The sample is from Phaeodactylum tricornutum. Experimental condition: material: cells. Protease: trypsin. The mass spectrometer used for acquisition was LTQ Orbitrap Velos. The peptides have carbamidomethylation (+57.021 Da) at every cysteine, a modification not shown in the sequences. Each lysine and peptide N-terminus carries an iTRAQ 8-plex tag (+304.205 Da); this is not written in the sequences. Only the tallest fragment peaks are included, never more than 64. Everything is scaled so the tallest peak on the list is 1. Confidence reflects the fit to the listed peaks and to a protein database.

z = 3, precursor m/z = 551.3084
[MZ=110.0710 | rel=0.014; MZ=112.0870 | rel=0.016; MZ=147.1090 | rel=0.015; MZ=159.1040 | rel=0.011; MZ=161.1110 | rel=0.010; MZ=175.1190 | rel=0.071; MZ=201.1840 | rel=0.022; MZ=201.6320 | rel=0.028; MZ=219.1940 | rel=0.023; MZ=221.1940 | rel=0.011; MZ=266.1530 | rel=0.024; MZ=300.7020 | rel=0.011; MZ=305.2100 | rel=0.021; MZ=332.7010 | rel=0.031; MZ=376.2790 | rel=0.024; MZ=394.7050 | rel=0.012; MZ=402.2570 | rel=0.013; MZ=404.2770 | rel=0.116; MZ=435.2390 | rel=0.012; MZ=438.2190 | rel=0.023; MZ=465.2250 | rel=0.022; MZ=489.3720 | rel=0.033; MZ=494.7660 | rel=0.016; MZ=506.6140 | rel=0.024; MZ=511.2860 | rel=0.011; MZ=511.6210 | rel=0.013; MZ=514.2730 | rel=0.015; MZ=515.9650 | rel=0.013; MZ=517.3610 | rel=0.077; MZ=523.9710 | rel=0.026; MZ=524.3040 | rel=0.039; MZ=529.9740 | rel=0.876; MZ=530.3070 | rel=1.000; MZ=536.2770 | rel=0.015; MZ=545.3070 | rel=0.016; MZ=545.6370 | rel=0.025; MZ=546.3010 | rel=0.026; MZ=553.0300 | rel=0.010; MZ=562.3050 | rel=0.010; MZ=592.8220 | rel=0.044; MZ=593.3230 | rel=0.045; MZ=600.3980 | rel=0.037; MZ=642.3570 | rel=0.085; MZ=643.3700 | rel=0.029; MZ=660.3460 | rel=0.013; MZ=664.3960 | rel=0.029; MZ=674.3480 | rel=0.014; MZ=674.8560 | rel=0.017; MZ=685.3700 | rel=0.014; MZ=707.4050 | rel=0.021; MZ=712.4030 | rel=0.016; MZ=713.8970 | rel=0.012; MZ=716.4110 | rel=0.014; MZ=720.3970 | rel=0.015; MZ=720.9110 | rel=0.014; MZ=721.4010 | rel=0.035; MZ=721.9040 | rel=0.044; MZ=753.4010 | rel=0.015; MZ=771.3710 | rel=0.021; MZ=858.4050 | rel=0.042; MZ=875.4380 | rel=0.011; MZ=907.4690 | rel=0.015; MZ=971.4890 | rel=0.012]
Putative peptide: VIM[Oxidation]LSQEEARR (0.99)
Mods: oxidation on M3 | Precursor mass error: +0.2 ppm | Intensity explained: 76% | Bonds covered: 9 of 10 | From protein: ATP-dependent clp protease ATP-binding subunit (clpC, A0A6B9XNB8) | Location: 12-22 | Protein's organism: Phaeodactylum tricornutum
Ions assigned: 112.0870 (imm. R-NH3); 175.1190 (y1); 201.6320 (y3++); 266.1530 (y4++); 305.2100 (cleaved tag); 376.2790 (a1); 394.7050 (y6++); 402.2570 (y3); 404.2770 (b1); 438.2190 (y7++); 489.3720 (a2); 494.7660 (y8++); 514.2730 (y4-NH3); 517.3610 (b2); 529.9740 (parent-CH4SO+++); 530.3070 (parent-CH4SO+++ 13C); 545.3070 (parent-H2O+++); 545.6370 (parent-NH3+++); 600.3980 (b3-CH4SO); 660.3460 (y5); 664.3960 (b3); 771.3710 (y6-NH3); 858.4050 (y7-NH3); 875.4380 (y7); 971.4890 (y8-NH3)